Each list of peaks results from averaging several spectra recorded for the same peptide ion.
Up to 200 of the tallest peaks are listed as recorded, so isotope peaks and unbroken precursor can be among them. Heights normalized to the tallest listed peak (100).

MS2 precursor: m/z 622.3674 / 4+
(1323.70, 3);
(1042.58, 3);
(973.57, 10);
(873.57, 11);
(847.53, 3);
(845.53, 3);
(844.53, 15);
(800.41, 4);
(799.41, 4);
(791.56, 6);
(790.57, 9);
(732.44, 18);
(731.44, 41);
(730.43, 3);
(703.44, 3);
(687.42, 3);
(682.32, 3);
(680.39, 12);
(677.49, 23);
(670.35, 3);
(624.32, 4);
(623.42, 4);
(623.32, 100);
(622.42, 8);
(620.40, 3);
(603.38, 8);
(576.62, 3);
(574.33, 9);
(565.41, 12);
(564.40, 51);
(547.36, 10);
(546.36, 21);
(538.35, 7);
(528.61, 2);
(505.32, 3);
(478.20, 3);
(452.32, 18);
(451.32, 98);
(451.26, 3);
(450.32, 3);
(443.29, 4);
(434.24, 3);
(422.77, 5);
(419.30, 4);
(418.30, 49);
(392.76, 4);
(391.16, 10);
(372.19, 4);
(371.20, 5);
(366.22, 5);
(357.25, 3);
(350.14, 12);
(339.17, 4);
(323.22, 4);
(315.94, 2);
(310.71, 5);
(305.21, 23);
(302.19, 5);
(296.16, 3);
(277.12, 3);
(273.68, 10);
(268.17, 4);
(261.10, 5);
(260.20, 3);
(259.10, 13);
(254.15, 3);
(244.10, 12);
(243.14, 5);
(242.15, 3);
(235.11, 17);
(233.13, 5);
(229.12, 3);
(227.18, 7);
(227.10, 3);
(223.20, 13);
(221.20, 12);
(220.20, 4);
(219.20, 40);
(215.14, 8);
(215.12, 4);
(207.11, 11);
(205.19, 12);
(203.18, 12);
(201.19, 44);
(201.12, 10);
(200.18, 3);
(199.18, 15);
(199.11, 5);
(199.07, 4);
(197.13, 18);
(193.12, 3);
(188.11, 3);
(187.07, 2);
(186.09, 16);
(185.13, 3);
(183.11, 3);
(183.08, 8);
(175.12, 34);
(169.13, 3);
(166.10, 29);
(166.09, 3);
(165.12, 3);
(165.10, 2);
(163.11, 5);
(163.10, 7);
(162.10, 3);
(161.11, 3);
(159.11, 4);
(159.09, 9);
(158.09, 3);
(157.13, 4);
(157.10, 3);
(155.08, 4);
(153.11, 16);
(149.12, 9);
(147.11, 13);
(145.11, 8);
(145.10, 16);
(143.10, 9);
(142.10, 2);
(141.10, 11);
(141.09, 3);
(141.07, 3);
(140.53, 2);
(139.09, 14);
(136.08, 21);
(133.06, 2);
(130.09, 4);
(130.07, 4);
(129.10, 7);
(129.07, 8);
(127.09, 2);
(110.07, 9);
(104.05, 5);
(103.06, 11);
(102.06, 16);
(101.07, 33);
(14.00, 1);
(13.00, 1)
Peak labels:
- y1, 451.32
- y2, 564.40
- b1, 418.30
- b4, 731.44
- imm Q, 101.07
- whole tag, 305.21
- y3, 677.49
- b2, 546.36
- y1 M+1, 452.32
- b4 M+1, 732.44
- imm E, 102.06
- b5, 844.53
- y2 M+1, 565.41
- internal-SFD, 350.14
- b2 M+1, 547.36
- b6, 973.57
- internal-FDQ, 391.16
- y4, 790.57
- b3, 603.38
- b1 M+1, 419.30
- internal-SFDQ, 478.20
- b5 M+1, 845.53
- b7-H2O, 1042.58
- a4, 703.44
Match: (+304.21)-LQGQIESFDQFVILLK(+304.21)
How sure: 0.99
Bond coverage: 10 of 15
Protein match: RNA-binding protein Hfq (hfq, P0A6X3)
Position in protein: 32-47
Species: Escherichia coli
Stretches of unproven order: S7-V12

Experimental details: In terms of species, the sample is from Escherichia coli. The method of fragmentation was HCD.